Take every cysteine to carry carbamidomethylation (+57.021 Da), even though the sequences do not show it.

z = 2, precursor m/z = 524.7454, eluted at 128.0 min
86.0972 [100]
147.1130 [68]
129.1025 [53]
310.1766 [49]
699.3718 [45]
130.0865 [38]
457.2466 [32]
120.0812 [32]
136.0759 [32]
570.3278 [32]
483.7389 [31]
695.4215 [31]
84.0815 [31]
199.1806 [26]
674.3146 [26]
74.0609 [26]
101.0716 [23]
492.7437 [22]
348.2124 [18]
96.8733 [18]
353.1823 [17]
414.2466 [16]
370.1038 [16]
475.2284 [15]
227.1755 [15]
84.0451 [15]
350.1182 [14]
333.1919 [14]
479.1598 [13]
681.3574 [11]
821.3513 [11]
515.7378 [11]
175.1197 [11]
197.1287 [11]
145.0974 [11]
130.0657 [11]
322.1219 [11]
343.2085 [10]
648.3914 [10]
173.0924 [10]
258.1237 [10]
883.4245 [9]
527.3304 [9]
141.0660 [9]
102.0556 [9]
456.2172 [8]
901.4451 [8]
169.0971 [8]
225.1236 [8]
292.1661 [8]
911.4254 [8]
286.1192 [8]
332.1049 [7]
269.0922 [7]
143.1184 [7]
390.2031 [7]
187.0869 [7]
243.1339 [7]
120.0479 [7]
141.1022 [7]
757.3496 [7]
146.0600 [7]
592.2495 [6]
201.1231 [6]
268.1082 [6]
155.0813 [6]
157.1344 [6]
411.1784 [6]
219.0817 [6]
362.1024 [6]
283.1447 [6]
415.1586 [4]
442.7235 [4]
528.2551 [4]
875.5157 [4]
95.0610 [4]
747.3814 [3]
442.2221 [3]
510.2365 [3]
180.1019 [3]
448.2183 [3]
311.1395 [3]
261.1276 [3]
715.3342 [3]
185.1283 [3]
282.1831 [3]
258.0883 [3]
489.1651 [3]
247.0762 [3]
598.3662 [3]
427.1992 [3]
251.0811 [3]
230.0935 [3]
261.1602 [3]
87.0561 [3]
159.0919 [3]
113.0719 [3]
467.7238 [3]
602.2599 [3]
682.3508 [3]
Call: M[Oxidation]W[Oxidation]EIFYK
Est. probability: 0.90
Elemental formula: C51H69N9O13S
Monoisotopic mass: 1047.4736 Da
Precursor error: +2.6 ppm
Explained intensity: 55%
Cleavages seen: 6 of 6
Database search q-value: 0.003
Order not fixed by the main ion series: none
Labelled peaks: immonium E-18 = 84.0451, immonium K-17 = 84.0815, immonium L/I = 86.0972, immonium E = 102.0556, a1 = 120.0479, immonium F = 120.0812, y1-18 = 129.1025, y1-17 = 130.0865, immonium Y = 136.0759, y1 = 147.1130, immonium W = 159.0919, int EI-18 = 225.1236, int EI = 243.1339, int IF = 261.1602, int FY-28 = 283.1447, b2-64 = 286.1192, y2-18 = 292.1661, y2 = 310.1766, int FY = 311.1395, a2 = 322.1219, b2-18 = 332.1049, b2 = 350.1182, int EIF = 390.2031, b3-64 = 415.1586, y6-18(2+) = 442.2221, y6-18(2+) isotope = 442.7235, y3 = 457.2466, b3 = 479.1598, p-64(2+) = 492.7437, p-18(2+) = 515.7378, y4 = 570.3278, b4 = 592.2495, y5-18 = 681.3574, y5-17 = 682.3508, y5 = 699.3718, y6-18 = 883.4245, y6 = 901.4451

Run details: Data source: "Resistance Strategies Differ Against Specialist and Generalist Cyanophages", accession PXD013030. Experimental condition: organism: Synechococcus; treatment: cyanophage infection. Cleaved with trypsin. For these measurements the instrument was Q Exactive and fragmentation was done by HCD.